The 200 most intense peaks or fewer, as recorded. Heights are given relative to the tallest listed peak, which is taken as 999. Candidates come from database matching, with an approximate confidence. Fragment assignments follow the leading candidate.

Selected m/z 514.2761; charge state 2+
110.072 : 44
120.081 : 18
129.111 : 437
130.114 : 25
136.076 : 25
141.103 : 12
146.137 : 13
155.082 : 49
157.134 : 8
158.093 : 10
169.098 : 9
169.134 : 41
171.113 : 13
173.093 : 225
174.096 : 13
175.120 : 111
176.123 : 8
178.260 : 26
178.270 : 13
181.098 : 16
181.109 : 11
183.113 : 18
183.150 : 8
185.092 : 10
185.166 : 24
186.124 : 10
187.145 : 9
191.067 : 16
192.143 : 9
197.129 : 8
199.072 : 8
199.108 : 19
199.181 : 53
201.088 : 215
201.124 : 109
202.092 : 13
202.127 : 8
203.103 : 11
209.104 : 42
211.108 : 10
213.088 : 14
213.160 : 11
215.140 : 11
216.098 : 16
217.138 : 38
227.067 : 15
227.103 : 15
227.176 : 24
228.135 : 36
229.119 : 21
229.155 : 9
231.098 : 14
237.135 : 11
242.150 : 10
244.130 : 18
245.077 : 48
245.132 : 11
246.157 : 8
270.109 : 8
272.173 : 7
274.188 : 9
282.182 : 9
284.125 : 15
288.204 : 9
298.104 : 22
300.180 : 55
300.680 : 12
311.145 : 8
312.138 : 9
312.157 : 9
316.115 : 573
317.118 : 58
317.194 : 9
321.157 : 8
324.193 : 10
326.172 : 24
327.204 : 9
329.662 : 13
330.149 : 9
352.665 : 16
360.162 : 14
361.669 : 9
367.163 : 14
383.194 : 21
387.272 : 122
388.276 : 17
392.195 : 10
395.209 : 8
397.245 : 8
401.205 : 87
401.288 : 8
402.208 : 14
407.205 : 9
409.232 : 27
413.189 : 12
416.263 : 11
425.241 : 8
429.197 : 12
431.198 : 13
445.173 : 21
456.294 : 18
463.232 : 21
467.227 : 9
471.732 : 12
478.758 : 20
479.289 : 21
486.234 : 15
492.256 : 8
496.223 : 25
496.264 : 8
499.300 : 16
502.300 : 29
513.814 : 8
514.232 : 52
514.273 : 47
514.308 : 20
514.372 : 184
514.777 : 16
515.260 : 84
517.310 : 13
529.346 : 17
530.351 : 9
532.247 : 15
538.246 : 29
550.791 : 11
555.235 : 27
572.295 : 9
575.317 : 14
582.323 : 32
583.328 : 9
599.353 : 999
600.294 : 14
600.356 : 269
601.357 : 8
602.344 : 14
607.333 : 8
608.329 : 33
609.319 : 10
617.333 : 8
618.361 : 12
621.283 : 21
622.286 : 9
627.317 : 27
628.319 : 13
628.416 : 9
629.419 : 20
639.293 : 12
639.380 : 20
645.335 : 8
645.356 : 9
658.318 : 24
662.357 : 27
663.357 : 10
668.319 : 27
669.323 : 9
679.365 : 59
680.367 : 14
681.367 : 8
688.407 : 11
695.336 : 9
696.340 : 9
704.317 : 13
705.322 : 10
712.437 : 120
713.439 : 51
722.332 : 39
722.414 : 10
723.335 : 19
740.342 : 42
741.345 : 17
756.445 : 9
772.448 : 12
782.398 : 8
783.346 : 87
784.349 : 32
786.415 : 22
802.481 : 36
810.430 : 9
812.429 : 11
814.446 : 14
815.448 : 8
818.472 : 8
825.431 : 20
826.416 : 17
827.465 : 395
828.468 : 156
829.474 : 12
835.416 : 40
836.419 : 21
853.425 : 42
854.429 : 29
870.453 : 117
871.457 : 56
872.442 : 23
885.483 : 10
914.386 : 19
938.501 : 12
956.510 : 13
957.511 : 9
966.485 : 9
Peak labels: y1 (175.120) | y2 (274.188) | y3 (387.272) | y4 (502.300) | y5 (599.353) | y5++ (300.180) | y6 (712.437) | y7 (827.465) | y8 (956.510) | y8++ (478.758) | b2 (201.088) | b3 (316.115) | b4 (429.197) | b8 (853.425) | y1-NH3 (158.093) | y5-NH3 (582.323) | y7-NH3 (810.430) | y8-H2O (938.501) | b3-H2O (298.104) | b8-H2O (835.416) | a2 (173.093) | a4 (401.205) | p++ (514.273) | internal-PD-CO (185.092) | internal-LV-CO (185.166) | internal-DI-CO (201.124) | internal-PD (213.088) | internal-LV (213.160) | internal-ED-H2O (227.067) | internal-DI (229.119) | internal-ED (245.077) | internal-DIP (326.172) | internal-PDLV (425.241) | a2 iso1 (174.096) | y1 iso1 (176.123) | b2 iso1 (202.092) | internal-DI-CO iso1 (202.127) | y5++ iso1 (300.680) | b3 iso1 (317.118) | y3 iso1 (388.276) | a4 iso1 (402.208) | p++ iso1 (514.777) | y5-NH3 iso1 (583.328) | y5 iso1 (600.356) | y5 iso2 (601.357) | y6 iso1 (713.439) | y7 iso1 (828.468) | y7 iso2 (829.474) | b8-H2O iso1 (836.419) | b8 iso1 (854.429) | y8 iso1 (957.511)
First choice: AEDIPDLVR, 0.99
Mods: none | Molecular formula: C44H74N12O16 | Precursor error: +3.0 ppm | Explained intensity: 56% | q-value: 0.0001 | Protein match: DNA-binding transcriptional regulator NtrC (ntrC, Q2K8V2) | Protein positions: 313-321 | Protein's organism: Rhizobium etli | Observed mass: 1026.538 Da | Residues the ladder does not order: none

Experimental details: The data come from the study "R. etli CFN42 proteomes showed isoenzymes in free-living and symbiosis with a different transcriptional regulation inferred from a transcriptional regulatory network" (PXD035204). The biological source of the sample is Rhizobium etli CFN 42. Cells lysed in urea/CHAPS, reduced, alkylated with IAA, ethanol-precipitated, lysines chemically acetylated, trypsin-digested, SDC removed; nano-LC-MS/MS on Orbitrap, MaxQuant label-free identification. Digestion enzyme: trypsin. Instrument: LTQ; fragmentation: HCD.